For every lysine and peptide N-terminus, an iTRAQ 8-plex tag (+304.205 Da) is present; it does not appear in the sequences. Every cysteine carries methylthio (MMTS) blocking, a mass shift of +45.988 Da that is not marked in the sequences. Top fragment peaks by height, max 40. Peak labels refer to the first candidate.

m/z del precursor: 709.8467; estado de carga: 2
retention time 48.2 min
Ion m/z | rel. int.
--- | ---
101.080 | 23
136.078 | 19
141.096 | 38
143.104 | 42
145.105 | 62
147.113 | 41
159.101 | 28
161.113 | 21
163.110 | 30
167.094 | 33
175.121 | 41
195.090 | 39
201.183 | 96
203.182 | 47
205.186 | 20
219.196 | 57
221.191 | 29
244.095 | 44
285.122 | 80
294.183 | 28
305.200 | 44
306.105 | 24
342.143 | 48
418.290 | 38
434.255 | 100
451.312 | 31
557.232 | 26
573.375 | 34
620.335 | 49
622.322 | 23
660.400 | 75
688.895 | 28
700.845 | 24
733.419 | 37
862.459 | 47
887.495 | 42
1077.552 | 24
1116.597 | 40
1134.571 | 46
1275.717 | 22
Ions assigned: 285.122 [y2] | 342.143 [y3] | 557.232 [y5] | 434.255 [b1] | 620.335 [b2] | 733.419 [b3] | 862.459 [b4] | 1077.552 [b6] | 1134.571 [b7] | 700.845 [precursor-H2O 2+]
Proposed peptide: EWLESQGHE, probability 0.99
Modified residues: only the fixed ones; Molecular formula: C55[13C]7H91N16[15N]O21; Theoretical neutral mass: 1417.6781 Da; Precursor error: +0.6 ppm; Matched intensity: 30%; Bond coverage: 6 of 8; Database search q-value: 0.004; Peptide ends: one end was not made by the enzyme; Order not shown by the fragments: S5-Q6, H8-E9

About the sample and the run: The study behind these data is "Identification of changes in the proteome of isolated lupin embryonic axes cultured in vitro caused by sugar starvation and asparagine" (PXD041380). The study's record names Lupinus albus and Lupinus mutabilis. The study asks how sugar starvation and asparagine feeding change the proteome of lupin embryonic axes, with a focus on lipid breakdown, peroxisomes and autophagy. Embryonic axes of white lupin and Andean lupin were isolated from imbibed seeds and cultured for 96 h in the dark on Heller medium with or without 60 mM sucrose, each with or without 35 mM asparagine. Proteins were compared by multiplexed iTRAQ labelling in three independent experiments. Experimental condition: material: embryonic axes; time: 96 h in vitro culture; medium: Heller medium. Enzyme: trypsin. The instrument was Q Exactive.